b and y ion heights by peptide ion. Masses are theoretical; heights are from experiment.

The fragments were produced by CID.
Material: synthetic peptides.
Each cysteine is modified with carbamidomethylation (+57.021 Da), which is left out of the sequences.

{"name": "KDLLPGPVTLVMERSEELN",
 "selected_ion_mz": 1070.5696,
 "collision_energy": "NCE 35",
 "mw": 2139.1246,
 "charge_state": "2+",
 "peaks": {"357.213": [8, "b3+"],"375.187": [1, "y3+"],"461.274": [1, "b9++"],"470.297": [19, "b4+"],"504.230": [1, "y4+"],"567.350": [4, "b5+"],"591.262": [1, "y5+"],"610.303": [1, "y10++"],"624.372": [3, "b6+"],"697.392": [1, "b13++"],"710.361": [1, "y12++"],"721.424": [1, "b7+"],"747.363": [7, "y6+"],"775.442": [2, "b14++"],"787.398": [2, "y14++"],"818.958": [5, "b15++"],"820.493": [5, "b8+"],"835.925": [25, "y15++"],"876.406": [6, "y7+"],"883.479": [13, "b16++"],"892.467": [12, "y16++"],"921.540": [7, "b9+"],"948.001": [26, "b17++"],"949.009": [19, "y17++"],"1004.543": [63, "b18++"],"1006.522": [10, "y18++"],"1007.446": [14, "y8+"],"1034.625": [10, "b10+"],"1106.515": [9, "y9+"],"1133.693": [8, "b11+"],"1219.599": [6, "y10+"],"1264.733": [3, "b12+"],"1320.646": [11, "y11+"],"1393.776": [7, "b13+"],"1419.715": [1, "y12+"],"1516.768": [10, "y13+"],"1549.877": [3, "b14+"],"1573.789": [6, "y14+"],"1636.909": [2, "b15+"],"1670.842": [100, "y15+"],"1765.952": [1, "b16+"],"1783.926": [5, "y16+"],"1894.994": [1, "b17+"],"1897.010": [3, "y17+"]}}

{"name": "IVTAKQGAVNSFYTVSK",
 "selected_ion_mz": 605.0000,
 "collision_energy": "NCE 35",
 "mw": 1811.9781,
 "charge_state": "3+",
 "peaks": {"213.160": [5, "b2+"],"234.145": [1, "y2+"],"257.173": [1, "b5++"],"299.166": [1, "y5++"],"314.207": [1, "b3+"],"333.213": [1, "y3+"],"385.232": [1, "b8++"],"385.245": [1, "b4+"],"416.216": [1, "y7++"],"434.261": [1, "y4+"],"434.766": [3, "b9++"],"473.237": [3, "y8++"],"491.788": [3, "b10++"],"513.340": [1, "b5+"],"522.772": [2, "y9++"],"535.304": [4, "b11++"],"558.290": [1, "y10++"],"597.324": [5, "y5+"],"641.398": [1, "b6+"],"650.830": [1, "y12++"],"690.370": [1, "b13++"],"698.420": [1, "b7+"],"714.878": [3, "y13++"],"744.393": [5, "y6+"],"750.396": [4, "y14++"],"769.457": [3, "b8+"],"790.428": [1, "b15++"],"800.920": [100, "y15++"],"831.425": [6, "y7+"],"833.944": [2, "b16++"],"850.454": [4, "y16++"],"868.525": [4, "b9+"],"945.468": [6, "y8+"],"982.568": [1, "b10+"],"1044.536": [1, "y9+"],"1069.600": [1, "b11+"],"1172.595": [1, "y11+"],"1216.668": [1, "b12+"],"1300.653": [1, "y12+"]}}

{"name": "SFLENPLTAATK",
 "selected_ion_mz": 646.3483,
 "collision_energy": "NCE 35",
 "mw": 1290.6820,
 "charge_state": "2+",
 "peaks": {"235.108": [29, "b2+"],"248.160": [10, "y2+"],"302.687": [1, "y6++"],"319.198": [13, "y3+"],"348.192": [24, "b3+"],"351.213": [1, "y7++"],"390.235": [18, "y4+"],"408.235": [4, "y8++"],"472.756": [1, "y9++"],"477.234": [30, "b4+"],"491.282": [19, "y5+"],"529.298": [77, "y10++"],"591.277": [33, "b5+"],"602.832": [4, "y11++"],"604.366": [4, "y6+"],"688.330": [1, "b6+"],"701.419": [98, "y7+"],"801.414": [6, "b7+"],"815.462": [100, "y8+"],"902.462": [8, "b8+"],"944.505": [78, "y9+"],"973.499": [9, "b9+"],"1044.536": [10, "b10+"],"1057.589": [60, "y10+"],"1145.584": [6, "b11+"]}}

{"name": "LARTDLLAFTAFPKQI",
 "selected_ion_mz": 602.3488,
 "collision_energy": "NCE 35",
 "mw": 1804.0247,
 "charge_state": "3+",
 "peaks": {"171.118": [1, "b3++"],"185.128": [1, "b2+"],"243.158": [2, "y4++"],"260.160": [2, "y2+"],"279.156": [1, "b5++"],"316.692": [1, "y5++"],"335.698": [1, "b6++"],"341.230": [1, "b3+"],"352.211": [1, "y6++"],"388.255": [2, "y3+"],"392.240": [2, "b7++"],"402.734": [3, "y7++"],"427.758": [5, "b8++"],"442.277": [1, "b4+"],"476.269": [5, "y8++"],"485.308": [33, "y4+"],"501.293": [14, "b9++"],"551.816": [24, "b10++"],"557.304": [2, "b5+"],"587.335": [19, "b11++"],"624.871": [1, "y11++"],"632.377": [34, "y5+"],"660.869": [19, "b12++"],"670.388": [3, "b6+"],"703.414": [16, "y6+"],"709.396": [3, "b13++"],"732.909": [1, "y13++"],"773.443": [43, "b14++"],"783.472": [6, "b7+"],"804.461": [7, "y7+"],"837.472": [100, "b15++"],"846.478": [1, "y15++"],"854.509": [10, "b8+"],"951.530": [2, "y8+"],"1001.578": [4, "b9+"],"1022.567": [1, "y9+"],"1102.625": [1, "b10+"],"1173.663": [2, "b11+"],"1320.731": [2, "b12+"],"1545.879": [1, "b14+"]}}

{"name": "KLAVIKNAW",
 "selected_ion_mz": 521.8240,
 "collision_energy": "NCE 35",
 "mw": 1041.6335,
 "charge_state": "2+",
 "peaks": {"205.097": [13, "y1+"],"242.186": [15, "b2+"],"276.134": [11, "y2+"],"313.223": [8, "b3+"],"327.239": [2, "b6++"],"365.716": [1, "y6++"],"384.261": [6, "b7++"],"390.177": [5, "y3+"],"401.235": [1, "y7++"],"412.292": [33, "b4+"],"419.779": [17, "b8++"],"457.777": [2, "y8++"],"518.272": [1, "y4+"],"525.376": [7, "b5+"],"631.356": [53, "y5+"],"653.471": [18, "b6+"],"730.425": [23, "y6+"],"767.514": [5, "b7+"],"801.462": [100, "y7+"],"838.551": [31, "b8+"],"914.546": [63, "y8+"]}}

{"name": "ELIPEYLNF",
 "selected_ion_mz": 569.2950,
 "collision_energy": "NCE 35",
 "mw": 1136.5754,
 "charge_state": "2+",
 "peaks": {"166.086": [8, "y1+"],"243.134": [19, "b2+"],"280.129": [9, "y2+"],"356.218": [28, "b3+"],"393.213": [9, "y3+"],"453.271": [3, "b4+"],"556.277": [12, "y4+"],"582.313": [6, "b5+"],"685.319": [2, "y5+"],"745.377": [12, "b6+"],"782.372": [100, "y6+"],"858.461": [19, "b7+"],"895.456": [3, "y7+"],"972.504": [29, "b8+"],"1008.540": [1, "y8+"]}}

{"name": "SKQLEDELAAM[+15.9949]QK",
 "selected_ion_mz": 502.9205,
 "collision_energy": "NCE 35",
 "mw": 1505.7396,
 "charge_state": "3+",
 "peaks": {"147.113": [1, "y1+"],"211.607": [1, "y3++"],"216.134": [8, "b2+"],"229.142": [3, "b4++"],"247.126": [4, "y4++"],"275.171": [4, "y2+"],"282.644": [23, "y5++"],"293.663": [2, "b5++"],"339.186": [19, "y6++"],"344.193": [2, "b3+"],"351.177": [3, "b6++"],"415.698": [17, "b7++"],"422.207": [24, "y3+"],"457.277": [6, "b4+"],"461.221": [8, "y8++"],"472.240": [100, "b8++"],"493.244": [91, "y4+"],"507.759": [9, "b9++"],"525.742": [5, "y9++"],"543.277": [19, "b10++"],"564.281": [93, "y5+"],"582.284": [3, "y10++"],"586.320": [10, "b5+"],"616.795": [7, "b11++"],"646.314": [8, "y11++"],"677.365": [14, "y6+"],"680.824": [12, "b12++"],"701.346": [6, "b6+"],"710.361": [1, "y12++"],"806.408": [1, "y7+"],"830.389": [20, "b7+"],"921.435": [1, "y8+"],"943.473": [9, "b8+"],"1014.510": [1, "b9+"],"1232.583": [1, "b11+"]}}